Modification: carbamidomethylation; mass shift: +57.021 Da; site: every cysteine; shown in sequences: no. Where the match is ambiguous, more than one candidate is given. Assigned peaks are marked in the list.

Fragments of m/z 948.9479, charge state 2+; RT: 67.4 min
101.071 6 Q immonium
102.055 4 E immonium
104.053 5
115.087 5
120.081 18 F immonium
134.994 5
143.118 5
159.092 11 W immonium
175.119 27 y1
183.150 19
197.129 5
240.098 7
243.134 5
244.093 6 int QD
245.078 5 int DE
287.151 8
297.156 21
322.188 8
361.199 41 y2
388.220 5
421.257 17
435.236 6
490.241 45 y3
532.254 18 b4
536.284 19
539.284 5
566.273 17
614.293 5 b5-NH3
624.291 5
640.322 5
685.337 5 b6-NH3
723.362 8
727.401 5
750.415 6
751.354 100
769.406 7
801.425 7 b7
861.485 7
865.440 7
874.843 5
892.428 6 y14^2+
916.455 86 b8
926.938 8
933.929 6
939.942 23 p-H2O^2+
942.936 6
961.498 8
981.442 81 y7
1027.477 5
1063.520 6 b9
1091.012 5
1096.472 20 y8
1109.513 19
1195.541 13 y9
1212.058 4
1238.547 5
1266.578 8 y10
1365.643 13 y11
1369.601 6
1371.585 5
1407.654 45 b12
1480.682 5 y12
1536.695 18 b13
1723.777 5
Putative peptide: (ac)-AFRDVAVDFTQDEWR (prob. 99%)
Calculated mass: 1895.8802 Da | Protein match: Zinc finger protein 133 (ZNF133, P52736) | Protein's organism: Homo sapiens

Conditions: This one is from Homo sapiens. Digest: trypsin. Fragmentation was done with HCD.